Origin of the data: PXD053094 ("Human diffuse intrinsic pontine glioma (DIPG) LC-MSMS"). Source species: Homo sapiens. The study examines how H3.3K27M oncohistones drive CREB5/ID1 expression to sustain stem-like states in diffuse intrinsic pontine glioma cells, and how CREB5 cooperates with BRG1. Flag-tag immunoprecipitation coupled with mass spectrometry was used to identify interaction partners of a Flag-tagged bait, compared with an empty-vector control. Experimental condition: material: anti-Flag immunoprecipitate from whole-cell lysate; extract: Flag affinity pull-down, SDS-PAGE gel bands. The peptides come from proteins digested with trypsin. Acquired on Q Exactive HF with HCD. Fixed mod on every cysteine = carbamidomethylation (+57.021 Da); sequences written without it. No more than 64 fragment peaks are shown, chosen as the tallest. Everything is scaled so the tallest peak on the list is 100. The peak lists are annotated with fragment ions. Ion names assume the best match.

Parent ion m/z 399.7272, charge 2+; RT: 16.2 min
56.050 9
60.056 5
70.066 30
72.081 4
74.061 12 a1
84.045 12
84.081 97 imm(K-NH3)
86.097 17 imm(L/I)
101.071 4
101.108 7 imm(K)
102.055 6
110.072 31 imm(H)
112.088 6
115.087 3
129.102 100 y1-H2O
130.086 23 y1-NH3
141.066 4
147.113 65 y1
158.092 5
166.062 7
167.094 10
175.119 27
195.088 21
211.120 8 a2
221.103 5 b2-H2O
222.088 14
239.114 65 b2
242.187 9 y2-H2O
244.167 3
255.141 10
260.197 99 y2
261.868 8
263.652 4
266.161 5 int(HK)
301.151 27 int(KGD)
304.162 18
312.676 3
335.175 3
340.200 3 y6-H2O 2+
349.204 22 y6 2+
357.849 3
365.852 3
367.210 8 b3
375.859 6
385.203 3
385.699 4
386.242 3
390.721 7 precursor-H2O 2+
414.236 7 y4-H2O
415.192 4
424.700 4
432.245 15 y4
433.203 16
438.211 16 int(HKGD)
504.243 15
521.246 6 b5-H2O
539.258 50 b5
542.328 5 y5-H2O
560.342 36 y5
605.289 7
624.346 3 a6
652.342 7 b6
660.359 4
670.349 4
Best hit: THKGDIK
Chance of being right: 0.99
Modifications: none | Formula: C34H59N11O11 | Cleavages seen: 5 of 6 | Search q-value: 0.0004 | Protein match: Cell growth-regulating nucleolar protein (LYAR, Q9NX58)